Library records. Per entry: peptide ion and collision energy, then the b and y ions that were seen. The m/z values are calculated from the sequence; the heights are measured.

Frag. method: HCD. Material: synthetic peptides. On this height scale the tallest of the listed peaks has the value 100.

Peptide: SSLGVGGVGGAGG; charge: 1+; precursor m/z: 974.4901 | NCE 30
899.4581 <3> (b12+)
842.4366 <11> (b11+)
800.4261 <17> (y11+)
771.3995 <7> (b10+)
714.3781 <8> (b9+)
687.3420 <29> (y10+)
657.3566 <28> (b8+)
630.3206 <17> (y9+)
558.2882 <43> (b7+)
531.2521 <100> (y8+)
501.2667 <13> (b6+)
474.2307 <42> (y7+)
444.2453 <35> (b5+)
417.2092 <35> (y6+)
345.1768 <62> (b4+)
318.1408 <54> (y5+)
288.1554 <8> (b3+)
261.1194 <18> (y4+)
204.0979 <12> (y3+)
175.0713 <2> (b2+)
133.0608 <7> (y2+)

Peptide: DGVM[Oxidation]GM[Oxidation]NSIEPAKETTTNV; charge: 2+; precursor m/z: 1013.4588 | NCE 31
1607.7582 <12> (y15+)
1491.6454 <10> (b14+)
1403.7013 <22> (y13+)
1289.6583 <8> (y12+)
1202.6263 <15> (y11+)
1089.5422 <38> (y10+)
1066.4180 <18> (b10+)
960.4996 <100> (y9+)
863.4469 <10> (y8+)
824.2913 <14> (b8+)
792.4098 <21> (y7+)
737.2593 <11> (b7+)
623.2164 <14> (b6+)
476.1810 <9> (b5+)
419.1595 <34> (b4+)
333.1768 <9> (y3+)
272.1241 <40> (b3+)
232.1292 <23> (y2+)

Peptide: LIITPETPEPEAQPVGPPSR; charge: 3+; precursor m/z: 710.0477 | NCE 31
1134.5902 <8> (y11+)
994.5455 <8> (b9+)
908.4948 <14> (y9+)
844.4179 <11> (y16++)
837.4577 <9> (y8+)
768.4502 <14> (b7+)
709.3992 <100> (y7+)
612.3464 <7> (y6+)
567.7988 <19> (y11++)
513.2780 <41> (y5+)
456.2565 <20> (y4+)
441.3072 <19> (b4+)
355.2032 <20> (y7++)
340.2595 <7> (b3+)
227.1754 <33> (b2+)
175.1190 <15> (y1+)